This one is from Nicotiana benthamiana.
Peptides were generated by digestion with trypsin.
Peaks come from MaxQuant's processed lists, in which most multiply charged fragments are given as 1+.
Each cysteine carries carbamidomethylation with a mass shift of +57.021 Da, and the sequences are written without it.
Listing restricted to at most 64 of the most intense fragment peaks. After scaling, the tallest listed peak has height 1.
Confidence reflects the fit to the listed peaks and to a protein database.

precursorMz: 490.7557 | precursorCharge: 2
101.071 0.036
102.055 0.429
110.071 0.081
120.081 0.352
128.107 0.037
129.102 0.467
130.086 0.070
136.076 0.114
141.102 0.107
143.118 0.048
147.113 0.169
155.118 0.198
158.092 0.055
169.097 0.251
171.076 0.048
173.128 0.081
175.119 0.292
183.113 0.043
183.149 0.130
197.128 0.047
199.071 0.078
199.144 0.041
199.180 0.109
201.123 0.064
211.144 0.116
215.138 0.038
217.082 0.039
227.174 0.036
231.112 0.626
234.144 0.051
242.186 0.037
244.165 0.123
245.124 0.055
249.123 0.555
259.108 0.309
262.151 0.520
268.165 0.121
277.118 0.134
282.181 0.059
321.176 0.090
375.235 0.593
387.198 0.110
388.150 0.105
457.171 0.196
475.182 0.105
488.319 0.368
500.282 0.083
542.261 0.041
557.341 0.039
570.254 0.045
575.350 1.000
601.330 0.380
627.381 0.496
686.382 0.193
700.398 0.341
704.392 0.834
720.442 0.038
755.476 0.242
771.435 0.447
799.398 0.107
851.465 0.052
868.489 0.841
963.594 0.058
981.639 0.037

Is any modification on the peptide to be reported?
No, nothing to report.

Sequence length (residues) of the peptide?
8 residues in total.

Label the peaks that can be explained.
{"a1": 102.055, "imm. F": 120.081, "y1-NH3": 158.092, "internal-SL-CO": 173.128, "y1": 175.119, "internal-SL-H2O": 183.113, "internal-ES-H2O": 199.071, "internal-LI-CO": 199.180, "internal-SL": 201.123, "internal-ES": 217.082, "internal-LI": 227.174, "y2-NH3": 245.124, "a2": 249.123, "b2-H2O": 259.108, "y2": 262.151, "b2": 277.118, "y3": 375.235, "b3-H2O": 388.150, "b4-H2O": 475.182, "y4": 488.319, "y5-H2O": 557.341, "y5": 575.350, "y6-H2O": 686.382, "y6": 704.392, "y7": 851.465}

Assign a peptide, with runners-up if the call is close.
EFESLISR [high, 99%]